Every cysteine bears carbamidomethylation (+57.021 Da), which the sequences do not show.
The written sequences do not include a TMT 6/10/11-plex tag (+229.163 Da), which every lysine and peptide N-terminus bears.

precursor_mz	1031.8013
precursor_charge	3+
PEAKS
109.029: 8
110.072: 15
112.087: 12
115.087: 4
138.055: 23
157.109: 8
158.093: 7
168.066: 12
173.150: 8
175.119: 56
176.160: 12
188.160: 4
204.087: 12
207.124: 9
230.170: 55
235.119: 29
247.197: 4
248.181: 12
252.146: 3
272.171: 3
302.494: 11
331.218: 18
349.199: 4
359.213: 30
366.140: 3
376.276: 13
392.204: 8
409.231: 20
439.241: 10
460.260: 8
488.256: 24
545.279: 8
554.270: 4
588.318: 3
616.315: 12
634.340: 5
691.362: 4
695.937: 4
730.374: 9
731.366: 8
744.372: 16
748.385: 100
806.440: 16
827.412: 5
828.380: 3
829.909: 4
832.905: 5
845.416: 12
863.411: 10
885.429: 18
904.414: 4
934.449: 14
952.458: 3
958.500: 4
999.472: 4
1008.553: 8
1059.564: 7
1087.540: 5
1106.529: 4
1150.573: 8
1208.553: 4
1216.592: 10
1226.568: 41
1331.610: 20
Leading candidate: EEGAQTLEEDRAQT(ph)PHEDGGPQPHR
Reliability: 99%
Other contenders: none in contention
Chemical formula: C121[13C]4H195N39[15N]O50P
Precursor mass error: +1.1 ppm
Intensity explained: 72%
Organism: Homo sapiens
Stretches of unproven order: R11-T14, P15-E17, P21-Q22, P23-H24
Annotation:
110.07 immonium H
112.09 immonium R-NH3
157.11 y1-H2O
158.09 y1-NH3
175.12 y1
207.12 PH-CO internal
230.17 whole tag
235.12 PH internal
331.22 a1
359.21 b1
392.20 y3-NH3
409.23 y3
460.26 a2
488.26 b2
545.28 b3
588.32 a4
616.32 b4
634.34 y5
691.36 y6
731.37 y7-NH3
744.37 b5
748.39 y7
827.41 b6-H2O
832.91 y15-H3PO4^2
845.42 b6
863.41 y8
885.43 b14-H3PO4^2
958.50 b7
1059.56 a8
1087.54 b8
1208.55 y11-H2O
1216.59 b9
1226.57 y11
1331.61 b10

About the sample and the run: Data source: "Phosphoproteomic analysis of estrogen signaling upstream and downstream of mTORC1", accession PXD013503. Origin (species): Homo sapiens. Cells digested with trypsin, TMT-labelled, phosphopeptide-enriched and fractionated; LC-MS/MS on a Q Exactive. Instrument: Q Exactive.